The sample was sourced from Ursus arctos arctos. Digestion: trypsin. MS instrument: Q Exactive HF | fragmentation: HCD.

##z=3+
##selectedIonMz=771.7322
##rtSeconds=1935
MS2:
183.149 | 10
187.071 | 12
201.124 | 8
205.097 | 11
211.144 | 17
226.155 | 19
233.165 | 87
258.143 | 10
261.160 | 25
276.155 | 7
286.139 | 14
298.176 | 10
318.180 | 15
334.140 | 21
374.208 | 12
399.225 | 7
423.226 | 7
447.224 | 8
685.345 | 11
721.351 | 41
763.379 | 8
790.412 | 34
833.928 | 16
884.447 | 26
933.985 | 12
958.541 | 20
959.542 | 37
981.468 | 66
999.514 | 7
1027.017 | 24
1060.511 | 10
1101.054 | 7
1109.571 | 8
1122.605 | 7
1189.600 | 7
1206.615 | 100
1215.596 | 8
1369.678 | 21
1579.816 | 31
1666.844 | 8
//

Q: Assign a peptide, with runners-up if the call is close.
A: LFGEVTSPLYPKPYPSNFEK - near certain

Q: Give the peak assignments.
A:
276.155: y2
423.226: y3
721.351: y6
981.468: y8
1109.571: y9
1206.615: y10
1369.678: y11
685.345: y11^2+
1579.816: y13
790.412: y13^2+
1666.844: y14
833.928: y14^2+
884.447: y15^2+
933.985: y16^2+
1027.017: y18^2+
261.160: b2
318.180: b3
447.224: b4
258.143: y2-H2O
233.165: a2
183.149: int(PL-CO)
187.071: int(GE)
201.124: int(VT)
205.097: int(FG)
211.144: int(PL)
226.155: int(PK)
286.139: int(GEV)
298.176: int(SPL)
334.140: int(FGE)
374.208: int(PLY)
399.225: int(TSPL)

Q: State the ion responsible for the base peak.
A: m/z 1206.615, ion y10, the last 10 residues (PKPYPSNFEK), charge 1+.

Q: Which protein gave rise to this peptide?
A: Complement C1r subcomponent (C1R, A0A452SF09, Ursus americanus), residues 33 to 52 (shared; other genes: 1).

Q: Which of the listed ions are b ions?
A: b2, b3 and b4.